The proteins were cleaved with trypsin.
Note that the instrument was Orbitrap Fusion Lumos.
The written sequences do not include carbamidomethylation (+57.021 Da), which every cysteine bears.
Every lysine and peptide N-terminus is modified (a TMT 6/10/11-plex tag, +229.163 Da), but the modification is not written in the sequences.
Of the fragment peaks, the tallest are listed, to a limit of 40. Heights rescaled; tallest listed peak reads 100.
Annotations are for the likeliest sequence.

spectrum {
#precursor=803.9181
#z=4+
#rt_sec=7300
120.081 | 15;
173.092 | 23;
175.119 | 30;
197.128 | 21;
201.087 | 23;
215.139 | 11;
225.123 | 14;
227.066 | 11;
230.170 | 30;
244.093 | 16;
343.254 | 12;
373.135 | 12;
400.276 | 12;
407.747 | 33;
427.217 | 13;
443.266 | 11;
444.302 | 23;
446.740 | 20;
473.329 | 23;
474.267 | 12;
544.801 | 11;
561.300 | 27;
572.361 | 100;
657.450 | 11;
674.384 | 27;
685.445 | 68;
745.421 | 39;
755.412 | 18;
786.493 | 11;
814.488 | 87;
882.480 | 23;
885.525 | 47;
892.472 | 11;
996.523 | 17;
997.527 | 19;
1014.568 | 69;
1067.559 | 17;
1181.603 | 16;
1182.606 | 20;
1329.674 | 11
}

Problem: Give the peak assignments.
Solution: 175.119 = y1; 474.267 = y4; 561.300 = y5; 674.384 = y6; 745.421 = y7; 882.480 = y8; 996.523 = y9; 1067.559 = y10; 1181.603 = y11; 343.254 = b1; 444.302 = b2; 572.361 = b3; 685.445 = b4; 814.488 = b5; 885.525 = b6; 1014.568 = b7; 657.450 = a4; 786.493 = a5; 173.092 = internal TA; 197.128 = internal LT-H2O; 201.087 = internal EA; 215.139 = internal LT; 244.093 = internal QD; 373.135 = internal QDE; 120.081 = Imm-F; 230.170 = cleaved tag; 997.527 = y9 isotope; 1182.606 = y11 isotope

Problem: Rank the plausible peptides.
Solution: LTQLEAELTAVQDENFNANHALSGLER
Est. probability: 99%

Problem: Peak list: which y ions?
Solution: y1, y4, y5, y6, y7, y8, y9, y10 and y11.